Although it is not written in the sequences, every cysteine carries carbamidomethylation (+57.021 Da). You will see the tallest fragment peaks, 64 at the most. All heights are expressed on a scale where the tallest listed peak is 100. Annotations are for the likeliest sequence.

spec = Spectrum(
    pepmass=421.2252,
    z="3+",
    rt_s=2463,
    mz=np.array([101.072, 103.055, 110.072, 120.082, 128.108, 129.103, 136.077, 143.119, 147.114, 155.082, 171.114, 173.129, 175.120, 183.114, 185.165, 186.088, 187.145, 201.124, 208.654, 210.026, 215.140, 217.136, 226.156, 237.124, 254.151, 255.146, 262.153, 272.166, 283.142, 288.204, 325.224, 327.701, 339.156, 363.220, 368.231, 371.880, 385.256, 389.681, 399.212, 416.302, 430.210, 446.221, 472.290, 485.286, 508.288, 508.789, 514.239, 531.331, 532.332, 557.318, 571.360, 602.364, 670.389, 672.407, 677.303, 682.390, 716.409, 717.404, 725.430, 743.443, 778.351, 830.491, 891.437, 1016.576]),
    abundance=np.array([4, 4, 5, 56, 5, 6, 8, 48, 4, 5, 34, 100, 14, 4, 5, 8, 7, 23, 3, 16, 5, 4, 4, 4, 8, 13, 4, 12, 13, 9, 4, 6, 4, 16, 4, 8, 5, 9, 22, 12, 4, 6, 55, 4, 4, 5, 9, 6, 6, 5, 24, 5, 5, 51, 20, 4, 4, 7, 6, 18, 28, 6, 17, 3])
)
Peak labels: 175.120 (y_1 +R) | 262.153 (y_2 +S) | 399.212 (y_3 +H) | 514.239 (y_4 +D) | 677.303 (y_5 +Y) | 339.156 (y_5++) | 778.351 (y_6 +T) | 389.681 (y_6++) | 891.437 (y_7 +L) | 446.221 (y_7++) | 201.124 (b_2 +SL) | 183.114 (b_2-H2O) | 254.151 (b_3-H2O) | 173.129 (a_2) | 110.072 (H immonium) | 136.077 (Y immonium)
Putative peptide: SLAVLTYDHSR
Reliability: 0.99
Chemical formula: C55H88N16O18; Intensity explained: 34%; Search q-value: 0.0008; Stretches of unproven order: S1-L2, A3-V4
Likely interfering peptide: FPGQLNADLRK, 3+, precursor 420.24. Ions: 147.114 (y_1) | 416.302 (y_3) | 430.210 (b_4) | 531.331 (y_4) | 602.364 (y_5) | 716.409 (y_6)

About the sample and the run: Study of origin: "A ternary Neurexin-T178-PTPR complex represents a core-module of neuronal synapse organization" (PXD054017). Species listed for the study: Mus musculus and Rattus norvegicus. Cleaved with trypsin. MS2 fragmentation method: HCD.